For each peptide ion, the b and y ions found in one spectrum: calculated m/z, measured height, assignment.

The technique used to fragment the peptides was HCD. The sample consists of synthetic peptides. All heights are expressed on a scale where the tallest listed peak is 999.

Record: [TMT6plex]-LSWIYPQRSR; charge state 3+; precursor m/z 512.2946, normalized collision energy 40
(175.119,200)(y1) (209.630,20)(y3^2+)
(262.151,100)(y2) (322.185,190)(y5^2+)
(343.254,210)(b1) (403.717,120)(y6^2+)
(418.252,20)(y3) (430.286,729)(b2)
(460.259,30)(y7^2+) (546.311,30)(y4)
(553.299,60)(y8^2+) (596.815,170)(y9^2+)
(616.366,999)(b3) (637.366,20)(b8^2+)
(643.363,360)(y5) (729.450,370)(b4)
(806.427,140)(y6) (892.513,60)(b5)
(919.511,60)(y7) (1105.590,10)(y8)
(1192.622,20)(y9)

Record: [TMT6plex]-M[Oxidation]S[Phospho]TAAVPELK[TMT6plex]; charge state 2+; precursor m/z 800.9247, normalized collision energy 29
(376.276,200)(y1) (377.206,80)(b1)
(489.360,190)(y2) (544.204,30)(b2)
(618.402,10)(y3) (715.455,999)(y4)
(716.289,30)(b4) (787.326,80)(b5)
(814.524,160)(y5) (885.561,120)(y6)
(886.394,170)(b6) (956.598,100)(y7)
(1057.646,120)(y8) (1112.490,10)(b8)
(1224.644,20)(y9)

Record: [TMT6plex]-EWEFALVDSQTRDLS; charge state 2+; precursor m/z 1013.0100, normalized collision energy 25
(359.213,260)(b1) (490.262,50)(y4)
(545.292,120)(b2) (674.335,230)(b3)
(806.400,999)(y7) (821.403,130)(b4)
(846.433,110)(b12^2+) (892.440,130)(b5)
(903.947,689)(b13^2+) (921.427,160)(y8)
(960.489,539)(b14^2+) (1005.524,220)(b6)
(1020.496,110)(y9) (1104.593,120)(b7)
(1133.580,70)(y10) (1204.617,90)(y11)
(1219.620,529)(b8) (1351.685,110)(y12)

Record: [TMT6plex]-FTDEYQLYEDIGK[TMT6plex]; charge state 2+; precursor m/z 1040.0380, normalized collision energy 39
(376.276,330)(y1) (377.239,370)(b1)
(433.297,659)(y2) (478.286,160)(b2)
(546.381,769)(y3) (593.313,999)(b3)
(661.408,300)(y4) (722.356,549)(b4)
(790.451,220)(y5) (885.419,360)(b5)
(953.514,280)(y6) (1013.478,559)(b6)
(1066.598,150)(y7) (1126.562,270)(b7)
(1194.657,60)(y8) (1289.625,100)(b8)
(1357.720,60)(y9) (1418.668,50)(b9)
(1486.763,60)(y10) (1533.695,140)(b10)
(1646.779,10)(b11) (1702.837,20)(y12)
(1703.800,30)(b12)

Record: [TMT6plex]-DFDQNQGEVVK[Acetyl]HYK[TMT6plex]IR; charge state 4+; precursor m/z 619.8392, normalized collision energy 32
(175.119,60)(y1) (288.203,10)(y2)
(345.197,100)(b1) (372.568,20)(y6^3+)
(404.766,30)(y4^2+) (405.591,20)(y7^3+)
(438.613,50)(y8^3+) (473.295,110)(y5^2+)
(492.266,220)(b2) (500.635,20)(y10^3+)
(558.348,240)(y6^2+) (607.292,569)(b3)
(607.882,470)(y7^2+) (645.461,10)(y3)
(657.416,490)(y8^2+) (721.938,250)(y9^2+)
(735.351,330)(b4) (750.448,999)(y10^2+)
(808.524,20)(y4) (814.478,110)(y11^2+)
(849.394,120)(b5) (871.499,40)(y12^2+)
(945.583,20)(y5) (977.453,10)(b6)
(1115.689,20)(y6)

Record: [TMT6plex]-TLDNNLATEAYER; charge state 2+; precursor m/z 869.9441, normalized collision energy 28
(175.119,599)(y1) (331.218,400)(b1)
(444.302,200)(b2) (538.262,400)(y4)
(559.329,999)(b3) (1180.559,400)(y10)

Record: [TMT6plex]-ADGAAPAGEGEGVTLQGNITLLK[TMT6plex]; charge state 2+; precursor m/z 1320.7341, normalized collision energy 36
(301.207,120)(b1) (376.276,519)(y1)
(416.234,539)(b2) (473.256,140)(b3)
(489.360,260)(y2) (544.293,589)(b4)
(602.444,180)(y3) (615.330,999)(b5)
(703.492,310)(y4) (712.383,90)(b6)
(783.420,180)(b7) (816.576,70)(y5)
(840.441,100)(b8) (969.484,190)(b9)
(987.640,260)(y7) (1026.505,80)(b10)
(1115.699,160)(y8) (1155.548,120)(b11)
(1329.830,170)(y10)